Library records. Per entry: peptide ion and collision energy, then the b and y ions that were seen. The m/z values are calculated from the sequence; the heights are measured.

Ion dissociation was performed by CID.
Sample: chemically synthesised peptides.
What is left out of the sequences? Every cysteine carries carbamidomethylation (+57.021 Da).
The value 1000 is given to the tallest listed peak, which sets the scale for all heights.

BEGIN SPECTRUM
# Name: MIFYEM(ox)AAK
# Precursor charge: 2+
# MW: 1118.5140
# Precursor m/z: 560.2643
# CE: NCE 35
218.150	20 [y2]
245.132	190 [b2]
392.200	70 [b3]
436.222	30 [y4]
438.202	110 [y7^2]
494.744	20 [y8^2]
565.265	10 [y5]
684.306	20 [b5]
728.328	170 [y6]
875.397	1000 [y7]
902.379	20 [b7]
973.416	50 [b8]
988.481	50 [y8]
END SPECTRUM

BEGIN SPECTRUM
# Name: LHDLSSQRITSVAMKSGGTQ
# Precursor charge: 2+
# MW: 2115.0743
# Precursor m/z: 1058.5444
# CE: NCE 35
366.177	43 [b3]
566.293	72 [b5]
576.312	29 [b10^2]
577.294	174 [y6]
619.828	72 [b11^2]
653.325	87 [b6]
668.356	43 [y13^2]
704.881	348 [b13^2]
708.334	130 [y7]
732.385	43 [y14^2]
770.401	333 [b14^2]
775.901	58 [y15^2]
779.372	681 [y8]
781.384	130 [b7]
819.417	43 [y16^2]
834.448	217 [b15^2]
875.959	638 [y17^2]
878.440	826 [y9]
906.475	101 [b17^2]
933.473	435 [y18^2]
934.986	290 [b18^2]
937.485	362 [b8]
965.472	261 [y10]
985.510	1000 [b19^2]
1002.002	188 [y19^2]
1050.569	43 [b9]
1066.520	101 [y11]
1151.617	174 [b10]
1179.604	116 [y12]
1238.649	130 [b11]
1335.705	72 [y13]
1337.717	652 [b12]
1408.754	493 [b13]
1463.763	43 [y14]
1539.795	710 [b14]
1550.796	101 [y15]
1637.828	159 [y16]
1667.890	217 [b15]
1750.912	29 [y17]
1865.939	58 [y18]
END SPECTRUM

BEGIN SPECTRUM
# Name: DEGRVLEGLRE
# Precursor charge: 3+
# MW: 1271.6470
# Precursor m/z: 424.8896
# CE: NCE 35
148.060	20 [y1]
229.603	10 [b4^2]
237.637	20 [y4^2]
245.077	220 [b2]
302.098	30 [b3]
304.162	30 [y2]
335.680	120 [b6^2]
358.701	40 [y6^2]
400.201	140 [b7^2]
417.246	30 [y3]
458.199	10 [b4]
474.267	260 [y4]
514.796	1000 [y9^2]
557.268	50 [b5]
563.304	50 [b10^2]
579.317	20 [y10^2]
603.310	230 [y5]
670.352	60 [b6]
716.394	10 [y6]
END SPECTRUM

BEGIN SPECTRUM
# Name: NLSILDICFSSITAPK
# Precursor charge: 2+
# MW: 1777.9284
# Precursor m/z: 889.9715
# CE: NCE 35
315.203	170 [y3]
416.250	170 [y4]
428.250	60 [b4]
529.334	70 [y5]
541.334	90 [b5]
616.366	270 [y6]
656.361	150 [b6]
676.350	30 [y12^2]
703.398	310 [y7]
769.445	250 [b7]
776.408	100 [y14^2]
832.950	50 [y15^2]
850.467	310 [y8]
929.476	70 [b8]
1010.498	1000 [y9]
1076.544	110 [b9]
1123.582	390 [y10]
1163.577	140 [b10]
1238.609	760 [y11]
1250.609	30 [b11]
1351.693	680 [y12]
1363.693	100 [b12]
1464.740	400 [b13]
1535.777	320 [b14]
1551.809	180 [y14]
1632.830	10 [b15]
END SPECTRUM

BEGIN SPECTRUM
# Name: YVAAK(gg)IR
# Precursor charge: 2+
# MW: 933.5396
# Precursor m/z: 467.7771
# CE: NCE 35
175.119	130 [y1]
263.139	330 [b2]
288.203	200 [y2]
334.176	90 [b3]
336.711	170 [y5^2]
386.245	30 [y6^2]
405.213	50 [b4]
530.341	140 [y3]
601.378	150 [y4]
647.351	80 [b5]
672.415	1000 [y5]
760.435	90 [b6]
771.484	10 [y6]
END SPECTRUM

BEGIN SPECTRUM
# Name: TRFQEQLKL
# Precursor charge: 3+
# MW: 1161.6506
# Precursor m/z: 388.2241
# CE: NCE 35
129.582	161 [b2^2]
132.102	276 [y1]
203.116	34 [b3^2]
251.173	57 [y4^2]
258.156	184 [b2]
260.197	103 [y2]
267.145	92 [b4^2]
315.695	57 [y5^2]
331.666	517 [b5^2]
373.281	575 [y3]
379.724	644 [y6^2]
395.696	23 [b6^2]
405.224	57 [b3]
452.238	126 [b7^2]
453.258	195 [y7^2]
501.340	253 [y4]
516.285	1000 [b8^2]
531.309	34 [y8^2]
533.283	149 [b4]
630.382	115 [y5]
662.326	80 [b5]
903.468	46 [b7]
END SPECTRUM

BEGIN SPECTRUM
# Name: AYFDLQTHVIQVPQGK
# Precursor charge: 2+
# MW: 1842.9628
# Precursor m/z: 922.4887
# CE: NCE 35
332.193	20 [y3]
429.246	710 [y4]
497.203	30 [b4]
528.314	120 [y5]
610.287	60 [b5]
617.849	10 [y11^2]
656.373	90 [y6]
658.835	20 [b11^2]
674.391	170 [y12^2]
708.370	10 [b12^2]
731.904	40 [y13^2]
738.346	30 [b6]
769.457	220 [y7]
805.438	130 [y14^2]
820.925	20 [b14^2]
839.393	50 [b7]
849.436	20 [b15^2]
868.525	120 [y8]
886.970	40 [y15^2]
976.452	70 [b8]
1005.584	180 [y9]
1075.521	270 [b9]
1106.632	170 [y10]
1188.605	230 [b10]
1234.690	70 [y11]
1316.663	190 [b11]
1347.774	30 [y12]
1415.732	1000 [b12]
1462.801	20 [y13]
1640.843	30 [b14]
1697.865	10 [b15]
END SPECTRUM

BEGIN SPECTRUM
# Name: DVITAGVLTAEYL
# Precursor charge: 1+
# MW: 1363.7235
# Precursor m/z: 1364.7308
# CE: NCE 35
557.293	10 [b6]
656.361	80 [b7]
709.377	40 [y6]
769.445	140 [b8]
808.445	20 [y7]
865.467	30 [y8]
870.493	170 [b9]
936.504	20 [y9]
941.530	130 [b10]
1037.551	50 [y10]
1070.573	690 [b11]
1150.635	30 [y11]
1233.636	1000 [b12]
END SPECTRUM

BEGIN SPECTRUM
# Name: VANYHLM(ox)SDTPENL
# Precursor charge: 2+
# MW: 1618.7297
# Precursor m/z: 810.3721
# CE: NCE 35
246.145	30 [y2]
448.219	10 [b4]
472.240	540 [y4]
573.288	150 [y5]
574.756	30 [b10^2]
585.278	60 [b5]
623.282	10 [b11^2]
687.803	40 [b12^2]
688.315	60 [y6]
698.362	50 [b6]
725.319	60 [y12^2]
744.825	820 [b13^2]
760.838	40 [y13^2]
775.347	100 [y7]
845.397	160 [b7]
922.382	30 [y8]
932.429	50 [b8]
1035.466	40 [y9]
1047.456	190 [b9]
1148.504	1000 [b10]
1172.525	20 [y10]
1335.589	20 [y11]
1374.599	130 [b12]
END SPECTRUM

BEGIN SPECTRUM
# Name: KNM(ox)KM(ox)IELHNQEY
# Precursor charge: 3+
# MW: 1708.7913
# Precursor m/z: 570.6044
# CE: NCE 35
182.081	60 [y1]
243.145	20 [b2]
311.124	20 [y2]
389.701	20 [b6^2]
390.181	20 [b3]
439.182	30 [y3]
454.222	20 [b7^2]
466.709	10 [y7^2]
510.764	1000 [b8^2]
518.276	50 [b4]
523.251	10 [y8^2]
553.225	170 [y4]
579.294	30 [b9^2]
636.315	60 [b10^2]
660.816	10 [y10^2]
690.284	20 [y5]
700.345	350 [b11^2]
734.334	70 [y11^2]
764.866	810 [b12^2]
791.355	140 [y12^2]
803.368	30 [y6]
END SPECTRUM

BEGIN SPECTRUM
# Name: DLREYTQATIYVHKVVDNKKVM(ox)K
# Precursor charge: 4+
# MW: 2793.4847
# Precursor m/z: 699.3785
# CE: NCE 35
294.148	10 [y2]
325.207	30 [y5^2]
339.166	10 [b5^2]
382.228	220 [y6^2]
385.219	30 [b3]
389.690	40 [b6^2]
393.217	30 [y3]
439.742	50 [y7^2]
447.927	30 [y11^3]
453.719	60 [b7^2]
480.950	90 [y12^3]
489.238	70 [b8^2]
514.262	40 [b4]
521.312	100 [y4]
530.935	120 [b13^3]
535.304	110 [y13^3]
538.810	40 [y9^2]
539.762	140 [b9^2]
572.999	180 [y14^3]
596.304	20 [b10^2]
602.858	60 [y10^2]
606.656	150 [b15^3]
630.361	70 [y16^3]
639.679	110 [b16^3]
649.407	40 [y5]
671.387	960 [y11^2]
673.047	60 [y17^3]
677.325	260 [b5]
706.729	20 [y18^3]
720.921	130 [y12^2]
727.370	50 [b12^2]
758.734	60 [b19^3]
761.084	80 [y19^3]
763.449	140 [y6]
778.373	120 [b6]
795.899	70 [b13^2]
801.432	80 [b20^3]
802.453	1000 [y13^2]
804.098	210 [y20^3]
834.455	50 [b21^3]
856.132	50 [y21^3]
858.995	460 [y14^2]
859.947	140 [b14^2]
878.476	170 [y7]
883.467	140 [b22^3]
893.827	20 [y22^3]
906.432	130 [b7]
909.519	510 [y15^2]
945.037	390 [y16^2]
959.015	20 [b16^2]
977.545	180 [y8]
1009.067	70 [y17^2]
1016.529	440 [b17^2]
1059.591	30 [y18^2]
1076.613	20 [y9]
1078.516	100 [b9]
1191.600	60 [b10]
1204.708	20 [y10]
1251.179	20 [b21^2]
1453.732	10 [b12]
END SPECTRUM

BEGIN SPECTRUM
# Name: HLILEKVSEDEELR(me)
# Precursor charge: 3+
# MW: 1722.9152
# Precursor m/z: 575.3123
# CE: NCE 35
189.135	20 [y1]
251.150	220 [b2]
302.219	160 [y2]
303.684	10 [b5^2]
338.169	20 [y5^2]
364.234	60 [b3]
402.690	30 [y6^2]
417.266	120 [b7^2]
431.261	60 [y3]
446.206	40 [y7^2]
460.782	90 [b8^2]
477.318	60 [b4]
495.741	40 [y8^2]
525.303	70 [b9^2]
559.788	120 [y9^2]
560.304	200 [y4]
582.817	60 [b10^2]
606.361	90 [b5]
624.309	90 [y10^2]
647.338	30 [b11^2]
675.331	110 [y5]
680.851	140 [y11^2]
711.859	110 [b12^2]
734.456	60 [b6]
737.393	1000 [y12^2]
768.401	50 [b13^2]
793.935	360 [y13^2]
804.373	80 [y6]
833.524	30 [b7]
891.405	270 [y7]
920.556	10 [b8]
990.474	80 [y8]
END SPECTRUM